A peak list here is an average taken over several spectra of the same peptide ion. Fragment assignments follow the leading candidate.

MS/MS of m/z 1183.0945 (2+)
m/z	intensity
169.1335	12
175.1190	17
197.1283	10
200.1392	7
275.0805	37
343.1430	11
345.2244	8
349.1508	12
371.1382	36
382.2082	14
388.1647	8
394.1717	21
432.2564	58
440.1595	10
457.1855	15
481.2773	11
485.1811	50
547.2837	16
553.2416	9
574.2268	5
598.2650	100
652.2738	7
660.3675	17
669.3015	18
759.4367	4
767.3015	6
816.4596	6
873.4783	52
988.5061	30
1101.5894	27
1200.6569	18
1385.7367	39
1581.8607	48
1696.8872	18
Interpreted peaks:
169.13,internal-PV-28
175.12,y1
197.13,internal-PV
275.08,internal-C[Carbamidomethyl]N
343.14,a3
345.22,y3
371.14,b3
382.21,internal-PVGQ
388.16,internal-C[Carbamidomethyl]NL
432.26,y4
457.19,a4
481.28,internal-PVGQV
485.18,b4
547.28,y5
598.27,b5
652.27,b6-17
660.37,y6
669.30,b6
759.44,y7
767.30,b7-17
816.46,y8
873.48,y9
988.51,y10
1101.59,y11
1200.66,y12
1385.74,y14
1581.86,y16
1696.89,y17
Suggested sequence: Q[Gln->pyro-Glu]VC[Carbamidomethyl]NLADPVGQVIDGGVLDSGLR, near certain
Monoisotopic mass: 2364.1744 Da; Matched intensity: 91%; From protein: Gamma-glutamyl phosphate reductase (proA, P07004); Taxon: Escherichia coli

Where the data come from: The biological material was derived from Escherichia coli. MS/MS fragmentation: HCD.